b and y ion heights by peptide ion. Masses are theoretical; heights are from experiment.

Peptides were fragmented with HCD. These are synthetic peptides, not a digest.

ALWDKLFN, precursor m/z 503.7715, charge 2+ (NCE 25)
- 133.061  150 y1
- 185.128  320 b2
- 280.129  40 y2
- 371.208  20 b3
- 411.711  260 y6 2+
- 468.253  90 y7 2+
- 486.235  10 b4
- 521.308  50 y4
- 614.330  10 b5
- 636.335  260 y5
- 727.414  60 b6
- 822.414  999 y6
- 874.482  100 b7
- 935.499  10 y7

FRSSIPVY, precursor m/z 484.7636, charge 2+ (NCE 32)
- 182.081  400 y1
- 281.150  30 y2
- 304.177  20 b2
- 344.692  90 b6 2+
- 378.202  80 y3
- 478.241  100 b4
- 591.325  999 b5
- 688.378  30 b6
- 787.446  340 b7

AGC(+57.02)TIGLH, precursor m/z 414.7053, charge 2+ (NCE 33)
- 129.066  130 b2
- 156.077  999 y1
- 269.161  90 y2
- 289.096  60 b3
- 326.182  310 y3
- 350.676  20 y6 2+
- 439.266  180 y4
- 540.314  200 y5
- 700.345  40 y6
- 757.366  60 y7

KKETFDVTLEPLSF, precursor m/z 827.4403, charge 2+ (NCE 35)
- 166.086  500 y1
- 253.118  999 y2
- 257.197  140 b2
- 366.202  120 y3
- 386.240  90 b3
- 424.729  10 b7 2+
- 463.255  909 y4
- 475.253  90 b8 2+
- 487.287  80 b4
- 531.795  90 b9 2+
- 596.316  130 b10 2+
- 634.356  130 b5
- 644.843  210 b11 2+
- 701.385  60 b12 2+
- 744.901  30 b13 2+
- 749.383  230 b6
- 848.451  290 b7
- 949.499  250 b8
- 1062.583  230 b9
- 1191.626  599 b10
- 1288.678  10 b11
- 1401.762  40 b12

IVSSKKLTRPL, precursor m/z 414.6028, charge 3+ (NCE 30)
- 132.102  90 y1
- 213.160  80 b2
- 229.155  90 y2
- 385.256  30 y3
- 428.292  90 y7 2+
- 471.808  110 y8 2+
- 486.303  180 y4
- 515.319  999 b5
- 555.853  80 b10 2+
- 564.859  719 y10 2+
- 599.388  320 y5
- 727.482  330 y6
- 855.577  30 y7